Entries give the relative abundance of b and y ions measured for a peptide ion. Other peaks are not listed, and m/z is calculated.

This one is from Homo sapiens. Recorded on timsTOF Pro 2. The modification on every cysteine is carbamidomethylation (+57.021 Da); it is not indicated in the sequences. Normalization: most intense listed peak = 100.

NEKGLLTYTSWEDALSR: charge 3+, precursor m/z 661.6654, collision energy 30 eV
(262.151,12) y2
(438.714,100) y7 2+
(446.272,11) y4
(542.293,44) b5
(561.299,46) y5
(655.377,48) b6
(690.342,40) y6
(756.425,46) b7
(876.421,28) y7
(919.488,11) b8
(963.453,11) y8
(1064.501,35) y9

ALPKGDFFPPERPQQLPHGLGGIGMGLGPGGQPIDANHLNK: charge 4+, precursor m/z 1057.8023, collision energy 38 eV
(511.299,10) y4
(680.852,16) y13 2+
(696.379,5) y6
(1021.543,15) y9
(1058.552,100) y22 2+
(1070.567,5) b10
(1417.718,10) y14

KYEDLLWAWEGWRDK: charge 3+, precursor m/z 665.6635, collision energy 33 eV
(395.696,100) y6 2+
(474.745,65) b7 2+
(604.320,15) y4
(661.342,91) y5
(762.403,35) b6
(790.384,17) y6
(852.412,30) y13 2+
(976.464,17) y7
(1233.580,36) y9

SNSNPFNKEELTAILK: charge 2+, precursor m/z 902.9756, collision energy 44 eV
(260.197,48) y2
(289.114,58) b3
(373.281,98) y3
(403.157,44) b4
(444.318,42) y4
(545.366,88) y5
(658.450,94) y6
(916.535,52) y8
(1158.673,60) y10
(1260.585,100) b11
(1402.794,22) y12
(1432.670,44) b13
(1545.754,78) b14
(1658.838,48) b15

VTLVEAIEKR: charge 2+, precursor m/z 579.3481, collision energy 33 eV
(303.214,30) y2
(314.207,50) b3
(413.276,17) b4
(432.257,44) y3
(545.341,100) y4
(613.356,33) b6
(616.378,40) y5
(745.420,94) y6
(844.489,34) y7
(957.573,16) y8
(1058.620,36) y9

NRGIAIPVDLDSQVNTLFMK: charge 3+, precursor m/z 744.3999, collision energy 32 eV
(278.153,22) y2
(313.193,33) b6 2+
(361.719,42) b7 2+
(425.222,59) y3
(426.736,37) y7 2+
(441.257,54) b4
(512.294,9) b5
(538.306,36) y4
(582.822,40) b11 2+
(625.378,100) b6
(639.353,42) y5
(648.337,26) y11 2+
(753.396,16) y6
(755.385,29) y13 2+
(796.923,19) b15 2+
(803.911,20) y14 2+
(821.499,38) b8
(847.447,9) b16 2+
(852.465,41) y7
(936.526,19) b9
(980.523,11) y8
(1067.555,46) y9
(1164.637,22) b11
(1182.582,20) y10
(1379.728,19) b13
(1410.693,18) y12
(1478.796,10) b14
(1509.762,25) y13

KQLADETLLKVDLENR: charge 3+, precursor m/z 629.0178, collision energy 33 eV
(257.161,6) b2
(289.162,26) y2
(370.245,8) b3
(393.703,6) b7 2+
(418.204,19) y3
(437.243,18) y7 2+
(441.282,5) b4
(450.245,3) b8 2+
(493.785,24) y8 2+
(531.289,42) y4
(550.327,5) y9 2+
(556.309,12) b5
(600.851,5) y10 2+
(646.315,53) y5
(665.372,15) y11 2+
(677.882,9) b12 2+
(685.352,11) b6
(722.886,31) y12 2+
(745.384,100) y6
(758.404,13) y13 2+
(786.399,12) b7
(814.946,17) y14 2+
(873.479,51) y7
(878.976,12) y15 2+
(899.483,18) b8
(986.563,8) y8
(1012.567,8) b9
(1099.647,9) y9
(1140.662,5) b10
(1200.695,11) y10
(1444.764,12) y12
(1515.801,8) y13

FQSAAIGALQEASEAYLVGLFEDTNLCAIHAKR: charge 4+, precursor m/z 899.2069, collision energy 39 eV
(276.134,66) b2
(363.166,55) b3
(374.251,11) y3
(434.203,34) b4
(505.241,12) b5
(511.310,41) y4
(592.322,12) y10 2+
(618.325,68) b6
(624.394,14) y5
(649.835,68) y11 2+
(675.346,34) b7
(695.431,65) y6
(714.357,33) y12 2+
(746.383,60) b8
(787.891,35) y13 2+
(844.433,57) y14 2+
(855.462,30) y7
(859.467,27) b9
(872.944,100) y15 2+
(922.478,25) y16 2+
(968.546,25) y8
(979.020,67) y17 2+
(987.526,26) b10
(1060.552,52) y18 2+
(1082.589,14) y9
(1096.070,28) y19 2+
(1116.568,12) b11
(1160.591,27) y20 2+
(1183.636,24) y10
(1187.605,39) b12
(1204.107,85) y21 2+
(1239.626,30) y22 2+
(1304.147,33) y23 2+
(1368.177,11) y24 2+
(1427.706,27) y12
(1474.717,42) b15
(1488.748,31) y27 2+
(1574.774,40) y13
(1637.781,47) b16

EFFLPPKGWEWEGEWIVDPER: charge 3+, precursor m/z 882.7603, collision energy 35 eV
(277.118,29) b2
(401.214,29) y3
(424.187,40) b3
(457.740,37) y7 2+
(458.750,47) b8 2+
(516.241,23) y4
(537.271,52) b4
(615.293,100) y10 2+
(615.310,42) y5
(616.311,66) b10 2+
(728.394,87) y6
(773.872,44) b12 2+
(802.383,24) b13 2+
(866.904,23) b14 2+
(914.473,9) y7
(959.944,48) b15 2+
(1006.979,53) y16 2+
(1043.516,49) y8
(1055.505,26) y17 2+
(1100.537,35) y9
(1102.572,35) b9
(1112.047,25) y18 2+

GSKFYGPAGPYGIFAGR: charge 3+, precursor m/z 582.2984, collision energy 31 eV
(273.156,48) b3
(303.178,16) y3
(420.224,55) b4
(433.214,45) b9 2+
(440.737,55) y8 2+
(450.246,97) y4
(481.740,95) b10 2+
(563.330,58) y5
(583.287,16) b5
(620.352,100) y6
(640.309,18) b6
(783.415,87) y7
(808.399,89) b8
(865.420,18) b9
(880.468,37) y8
(937.489,85) y9
(1008.526,97) y10
(1162.600,16) y12
(1182.558,32) b12